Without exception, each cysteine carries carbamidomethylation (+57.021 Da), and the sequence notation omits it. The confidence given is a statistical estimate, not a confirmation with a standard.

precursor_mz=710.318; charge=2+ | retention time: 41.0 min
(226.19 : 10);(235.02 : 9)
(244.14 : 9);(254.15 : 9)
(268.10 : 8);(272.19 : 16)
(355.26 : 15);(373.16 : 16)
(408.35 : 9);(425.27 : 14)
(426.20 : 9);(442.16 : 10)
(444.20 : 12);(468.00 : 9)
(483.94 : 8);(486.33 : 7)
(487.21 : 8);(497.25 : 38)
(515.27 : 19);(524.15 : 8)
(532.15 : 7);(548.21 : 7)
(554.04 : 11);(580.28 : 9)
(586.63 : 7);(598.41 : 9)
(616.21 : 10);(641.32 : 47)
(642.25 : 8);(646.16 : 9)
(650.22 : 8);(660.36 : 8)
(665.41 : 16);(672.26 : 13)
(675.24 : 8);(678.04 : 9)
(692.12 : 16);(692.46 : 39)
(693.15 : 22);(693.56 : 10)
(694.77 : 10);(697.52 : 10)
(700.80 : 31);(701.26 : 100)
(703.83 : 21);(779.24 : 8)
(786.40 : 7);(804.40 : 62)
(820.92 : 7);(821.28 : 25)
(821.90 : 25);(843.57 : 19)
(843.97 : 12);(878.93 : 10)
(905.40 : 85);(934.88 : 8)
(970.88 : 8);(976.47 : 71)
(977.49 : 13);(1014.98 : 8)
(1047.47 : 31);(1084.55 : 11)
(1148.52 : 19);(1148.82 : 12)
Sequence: SP[Oxidation]ATAATYSESYR, probability 0.70; something else, probability 0.30
Measured neutral mass: 1418.621 Da
Ion assignments:
244.14  a(3)
254.15  b(3)-H2O
272.19  b(3)
355.26  b(4)-H2O
373.16  b(4)
425.27  y(3)
444.20  b(5)
497.25  b(6)-H2O
515.27  b(6)
524.15  y(9)^2
616.21  b(7)
641.32  y(5)
642.25  y(5) iso1
701.26  parent-H2O^2
779.24  b(8)
786.40  y(6)-H2O
804.40  y(6)
905.40  y(7)
976.47  y(8)
1047.47  y(9)
1148.52  y(10)

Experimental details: Taxonomy: Prymnesium parvum. The sample: strain: 12B1; material: lyophilized cell pellet; extract: tryptic peptides (urea/SDS lysate). Enzyme used for proteolysis: trypsin. Which instrument and fragmentation? Orbitrap Fusion and CID. MS2 resolution: low (0.5 m/z tolerance).